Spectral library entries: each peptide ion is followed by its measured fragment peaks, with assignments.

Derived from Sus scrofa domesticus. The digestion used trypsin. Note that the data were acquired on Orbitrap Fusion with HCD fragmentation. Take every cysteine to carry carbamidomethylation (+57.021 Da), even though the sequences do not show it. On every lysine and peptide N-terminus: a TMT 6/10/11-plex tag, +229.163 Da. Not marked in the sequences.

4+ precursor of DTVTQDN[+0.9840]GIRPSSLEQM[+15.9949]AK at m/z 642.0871
-----
- 101.071/172 Q immonium
- 102.055/127 E immonium
- 110.071/245
- 136.075/86
- 173.149/72
- 173.489/565
- 173.499/329
- 175.119/118
- 186.153/73
- 195.076/159
- 230.170/937 cleaved tag
- 248.180/818
- 259.074/92
- 265.678/198
- 321.196/75
- 345.197/156 b1
- 352.702/174
- 376.276/906 y1
- 386.777/80
- 433.296/102
- 446.244/258 b2
- 447.312/999 y2
- 463.308/95
- 473.258/72
- 505.318/85
- 530.350/263 y3-64
- 545.313/342 b3
- 558.339/99
- 594.348/220 y3
- 599.346/110
- 603.867/87
- 621.016/89
- 626.335/85
- 626.856/79
- 628.350/142 b4-18
- 631.368/115
- 632.591/77
- 634.359/111
- 646.361/212 b4
- 658.409/123 y4-64
- 663.386/70
- 665.844/117 b10^2+
- 700.371/79
- 774.430/101
- 781.413/86
- 787.404/163
- 792.397/132 b13-18^2+
- 801.400/218 b13^2+
- 804.449/102
- 805.464/138
- 812.462/76
- 826.447/99
- 840.459/104
- 843.945/346
- 857.943/157 b14^2+
- 889.443/224 b6
- 908.467/186
- 913.951/76 b15-17^2+
- 922.467/305 b15^2+
- 955.476/73
- 972.995/79
- 1004.472/171 b7
- 1827.016/70
- 1950.569/70
-----
Probability: 98%

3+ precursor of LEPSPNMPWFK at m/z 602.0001
-----
- 102.055/55 E immonium
- 104.053/110 M immonium
- 110.071/49
- 120.081/156 F immonium
- 125.071/166
- 136.075/130
- 159.091/184 W immonium
- 167.081/63
- 173.494/352
- 175.119/91
- 184.108/55 internal-PN-28
- 188.159/42
- 201.123/57
- 212.103/384 internal-PN
- 230.170/801 cleaved tag
- 248.180/147
- 256.144/243 internal-PW-28
- 272.172/42
- 284.139/203 internal-PW
- 315.259/133 a1
- 343.254/293 b1
- 346.702/67 y3-17^2+
- 376.275/932 y1
- 403.742/63 y4^2+
- 416.248/54
- 433.297/109
- 444.301/111 a2
- 447.313/56
- 456.338/42
- 463.307/157
- 472.296/721 b2
- 489.359/95
- 498.319/49
- 513.359/71
- 523.343/999 y2
- 529.333/40
- 550.376/55
- 562.284/44
- 562.375/78
- 569.348/77 b3
- 584.396/56
- 591.272/44
- 628.385/167 a4
- 638.370/299 b4-18
- 656.381/603 b4
- 661.353/97
- 675.436/68
- 688.334/107
- 692.400/40 y3-17
- 699.424/92
- 704.357/56
- 709.422/504 y3
- 760.419/73
- 801.419/48
- 806.474/586 y4
- 819.383/98
- 831.459/67
- 839.480/181 a6
- 867.475/679 b6
- 893.492/51
- 930.460/95
- 970.520/110 a7
- 998.515/108 b7
- 1059.569/57
-----
Probability: 99%